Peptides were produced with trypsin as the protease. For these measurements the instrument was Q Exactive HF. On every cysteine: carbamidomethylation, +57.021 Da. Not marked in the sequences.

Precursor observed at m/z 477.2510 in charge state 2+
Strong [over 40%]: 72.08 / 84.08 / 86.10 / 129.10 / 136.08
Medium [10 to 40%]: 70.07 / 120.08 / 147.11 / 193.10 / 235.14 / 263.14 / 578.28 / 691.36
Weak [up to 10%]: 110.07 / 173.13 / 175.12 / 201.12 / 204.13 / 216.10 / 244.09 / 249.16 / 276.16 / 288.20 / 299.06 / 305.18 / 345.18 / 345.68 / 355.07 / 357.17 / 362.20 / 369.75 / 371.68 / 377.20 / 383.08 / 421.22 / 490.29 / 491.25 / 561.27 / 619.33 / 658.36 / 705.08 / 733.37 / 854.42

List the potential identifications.
VYLSEGTGK (confidence 0.90)

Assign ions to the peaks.
y1+: 147.11
y2+: 204.13
y3+: 305.18
y4+: 362.20
y5+: 491.25
y6+: 578.28
y7+: 691.36
y8+: 854.42
b2+: 263.14
y1-H2O+: 129.10
y4-NH3+: 345.18
a2+: 235.14
LS-CO internal: 173.13
LS internal: 201.12
GTG internal: 216.10
imm(V): 72.08
imm(K-NH3): 84.08
imm(L/I): 86.10
imm(Y): 136.08

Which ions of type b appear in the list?
b2.